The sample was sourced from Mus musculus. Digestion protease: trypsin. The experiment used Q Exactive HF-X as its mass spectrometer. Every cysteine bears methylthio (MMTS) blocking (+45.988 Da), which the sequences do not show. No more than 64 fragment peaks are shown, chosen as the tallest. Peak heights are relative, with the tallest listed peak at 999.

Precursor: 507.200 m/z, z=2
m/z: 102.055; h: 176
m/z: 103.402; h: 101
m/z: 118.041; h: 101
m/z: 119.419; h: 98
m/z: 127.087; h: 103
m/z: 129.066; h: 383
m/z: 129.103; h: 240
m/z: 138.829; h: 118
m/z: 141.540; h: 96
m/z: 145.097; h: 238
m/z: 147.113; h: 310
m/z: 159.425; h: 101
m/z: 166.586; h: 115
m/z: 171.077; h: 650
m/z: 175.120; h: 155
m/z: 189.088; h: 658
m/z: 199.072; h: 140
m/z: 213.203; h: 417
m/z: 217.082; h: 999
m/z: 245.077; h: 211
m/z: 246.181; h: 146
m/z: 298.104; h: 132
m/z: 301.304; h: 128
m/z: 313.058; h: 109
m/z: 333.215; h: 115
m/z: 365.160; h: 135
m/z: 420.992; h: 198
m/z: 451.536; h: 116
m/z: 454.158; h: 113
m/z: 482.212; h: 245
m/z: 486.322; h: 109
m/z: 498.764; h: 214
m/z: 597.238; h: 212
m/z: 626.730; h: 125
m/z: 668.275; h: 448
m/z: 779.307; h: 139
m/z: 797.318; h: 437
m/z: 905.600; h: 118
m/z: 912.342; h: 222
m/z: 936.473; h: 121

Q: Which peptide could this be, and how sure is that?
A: TDEAN(deam)CSVK (99%)

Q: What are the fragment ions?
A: y1 at 147.113, y2 at 246.181, y3 at 333.215, y4 at 482.212, y5 at 597.238, y6 at 668.275, y7 at 797.318, y8 at 912.342, b2 at 217.082, y1-H2O at 129.103, y7-H2O at 779.307, b2-H2O at 199.072, a2 at 189.088, int(DE) at 245.077, imm. E at 102.055

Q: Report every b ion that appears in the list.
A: b2.